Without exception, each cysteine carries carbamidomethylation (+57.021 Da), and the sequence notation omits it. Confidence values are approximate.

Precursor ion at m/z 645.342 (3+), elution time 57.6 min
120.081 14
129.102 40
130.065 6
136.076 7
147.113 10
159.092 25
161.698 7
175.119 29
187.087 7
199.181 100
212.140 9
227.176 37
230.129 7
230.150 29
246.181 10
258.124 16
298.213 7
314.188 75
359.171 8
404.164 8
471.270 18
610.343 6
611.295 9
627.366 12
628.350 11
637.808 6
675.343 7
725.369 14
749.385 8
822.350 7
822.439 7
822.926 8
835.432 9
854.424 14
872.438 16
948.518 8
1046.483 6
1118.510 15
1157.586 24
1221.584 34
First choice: LIAWTKPDIM(ox)WSTEVK
Posterior probability: 90%
Mods: oxidation on M10; Calculated monoisotopic mass: 1933.0019 Da; Share of listed intensity explained: 49%; Bond coverage: 7 of 15; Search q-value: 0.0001; Neutral mass: 1933.004 Da
Fragment annotation:
120.081 14 ?
129.102 40 y1-H2O
130.065 6 ?
136.076 7 ?
147.113 10 y1
159.092 25 immonium W
161.698 7 ?
175.119 29 ?
187.087 7 ?
199.181 100 a2
212.140 9 ?
227.176 37 b2
230.129 7 y4-NH3^2
230.150 29 ?
246.181 10 y2
258.124 16 ?
298.213 7 b3
314.188 75 ?
359.171 8 internal AWT
404.164 8 ?
471.270 18 ?
610.343 6 ?
611.295 9 y10^2
627.366 12 ?
628.350 11 ?
637.808 6 ?
675.343 7 y11^2
725.369 14 ?
749.385 8 y6
822.350 7 ?
822.439 7 ?
822.926 8 ?
835.432 9 ?
854.424 14 y14^2
872.438 16 ?
948.518 8 ?
1046.483 6 ?
1118.510 15 ?
1157.586 24 y10-CH4SO
1221.584 34 y10

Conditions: The analysed material came from Mus musculus. Peptides were produced with trypsin as the protease. Precursors were fragmented using HCD; instrument: Q Exactive HF.